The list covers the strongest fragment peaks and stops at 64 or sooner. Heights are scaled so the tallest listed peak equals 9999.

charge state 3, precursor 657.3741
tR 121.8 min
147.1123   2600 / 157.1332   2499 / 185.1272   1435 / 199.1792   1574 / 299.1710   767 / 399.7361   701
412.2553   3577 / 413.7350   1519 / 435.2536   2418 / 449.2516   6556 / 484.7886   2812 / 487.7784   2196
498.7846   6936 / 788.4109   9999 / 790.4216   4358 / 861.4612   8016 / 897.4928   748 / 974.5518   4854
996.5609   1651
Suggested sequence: MRKPELAAVIADKADLTK 90%
Modified residues: none; Molecular formula: C86H152N24O26S; Precursor mass error: -1.3 ppm; From protein: DNA-binding protein HU-alpha (hupA, Q88C70); Position in protein: 1-18
Marked peaks:
861.4612  y_8
498.7846  b_9++
449.2516  b_8++
974.5518  y_9
790.4216  y_7
147.1123  y_1
157.1332  int LA-CO
487.7784  y_9++
996.5609  b_9
413.7350  b_7++
185.1272  int LA
897.4928  b_8

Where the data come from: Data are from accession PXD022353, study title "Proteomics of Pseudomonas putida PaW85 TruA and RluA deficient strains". The material is from Pseudomonas putida KT2440. Sample details: strain: PaW85 (KT2440 isogenic); material: whole cells; genotype: wild type; medium: M9 glucose + casamino acids; time: mid-log phase. Peptides were produced with trypsin as the protease. Acquisition was done on LTQ Orbitrap XL.